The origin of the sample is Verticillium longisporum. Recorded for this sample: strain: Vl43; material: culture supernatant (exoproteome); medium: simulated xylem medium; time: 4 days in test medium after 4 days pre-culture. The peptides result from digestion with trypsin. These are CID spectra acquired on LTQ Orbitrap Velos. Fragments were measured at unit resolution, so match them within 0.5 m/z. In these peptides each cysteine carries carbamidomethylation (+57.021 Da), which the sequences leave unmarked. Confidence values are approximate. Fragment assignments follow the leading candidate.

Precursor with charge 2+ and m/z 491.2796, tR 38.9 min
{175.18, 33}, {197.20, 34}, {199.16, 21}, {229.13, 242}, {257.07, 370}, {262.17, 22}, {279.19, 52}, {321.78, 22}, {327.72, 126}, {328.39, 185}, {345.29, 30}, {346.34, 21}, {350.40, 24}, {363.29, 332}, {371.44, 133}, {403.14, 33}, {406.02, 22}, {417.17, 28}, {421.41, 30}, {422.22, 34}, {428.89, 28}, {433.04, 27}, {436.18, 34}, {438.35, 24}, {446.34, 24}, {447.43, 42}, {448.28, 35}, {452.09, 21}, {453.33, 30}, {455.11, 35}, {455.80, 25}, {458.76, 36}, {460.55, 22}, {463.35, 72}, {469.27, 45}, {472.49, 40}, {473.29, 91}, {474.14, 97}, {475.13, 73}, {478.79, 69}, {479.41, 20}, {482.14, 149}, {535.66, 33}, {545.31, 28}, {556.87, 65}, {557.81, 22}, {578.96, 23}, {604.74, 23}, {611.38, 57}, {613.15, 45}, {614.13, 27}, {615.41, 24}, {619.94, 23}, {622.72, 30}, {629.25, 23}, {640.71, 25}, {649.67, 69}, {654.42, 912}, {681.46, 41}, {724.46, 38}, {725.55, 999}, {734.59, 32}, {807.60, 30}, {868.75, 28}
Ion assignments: 175.18 = y1 +R, 371.44 = y3 +PV, 654.42 = y5 +PW, 327.72 = y5²⁺, 725.55 = y6 +A, 363.29 = y6²⁺, 257.07 = b2 +IE[+14.0157], 328.39 = b3 +A, 611.38 = b5 +PW, 807.60 = b7 +PV, 229.13 = a2, 482.14 = precursor-H2O²⁺
What it could be:
* IE[+14.0157]APWPVR	probable, 90%
Mass error: +0.3 ppm; Order not shown by the fragments: I1-E2, P4-W5, P6-V7